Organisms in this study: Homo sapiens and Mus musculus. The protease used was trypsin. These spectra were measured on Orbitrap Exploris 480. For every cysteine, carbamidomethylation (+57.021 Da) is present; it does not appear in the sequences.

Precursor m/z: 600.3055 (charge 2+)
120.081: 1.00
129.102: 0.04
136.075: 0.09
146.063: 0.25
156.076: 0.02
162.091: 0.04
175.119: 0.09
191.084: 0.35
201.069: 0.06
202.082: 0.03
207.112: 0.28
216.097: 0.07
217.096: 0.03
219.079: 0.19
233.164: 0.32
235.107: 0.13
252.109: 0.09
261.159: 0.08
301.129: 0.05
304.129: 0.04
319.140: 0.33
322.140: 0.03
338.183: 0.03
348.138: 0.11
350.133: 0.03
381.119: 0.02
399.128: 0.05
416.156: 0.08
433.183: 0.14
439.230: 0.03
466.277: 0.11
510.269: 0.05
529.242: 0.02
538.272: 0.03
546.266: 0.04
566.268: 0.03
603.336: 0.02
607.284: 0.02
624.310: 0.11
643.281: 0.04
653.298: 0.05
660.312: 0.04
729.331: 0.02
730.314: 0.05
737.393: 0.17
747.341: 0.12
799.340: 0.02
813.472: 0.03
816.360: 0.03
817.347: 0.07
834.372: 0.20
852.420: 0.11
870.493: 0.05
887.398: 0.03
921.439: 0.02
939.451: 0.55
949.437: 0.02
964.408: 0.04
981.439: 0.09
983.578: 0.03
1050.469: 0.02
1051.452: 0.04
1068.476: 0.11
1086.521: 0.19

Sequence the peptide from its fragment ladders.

Taking the precursor at m/z 600.3055 with its charge of 2+, we get a neutral mass of 1198.596 Da.

y-ion ladder, read starting at the C-terminus, from H2O plus a proton (19.018):
y1 175.119: +156.101 = R
y2 338.183: +163.064 = Y
y3 439.230: +101.047 = T
y4 510.269: +71.039 = A
y5 624.310: +114.041 = N
y6 737.393: +113.083 = L/I
y7 852.420: +115.027 = D
y8 939.451: +87.031 = S
y9 1086.521: +147.070 = F
Spacing between the final y ion and MH+: 113.08 = L/I

The spectrum matches IFSDLNATYR, whose calculated mass is 1198.598 Da. Telling L from I takes more than these masses.

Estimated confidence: almost certain, 99%
Marked peaks: 120.081 [imm F], 136.075 [imm Y], 175.119 [y_1], 207.112 [internal FS-CO], 217.096 [internal FS-H2O], 233.164 [a_2], 235.107 [internal FS], 261.159 [b_2], 338.183 [y_2], 350.133 [internal FSD], 439.230 [y_3], 510.269 [y_4], 607.284 [y_5-NH3], 624.310 [y_5], 737.393 [y_6], 852.420 [y_7], 921.439 [y_8-H2O], 939.451 [y_8], 1086.521 [y_9]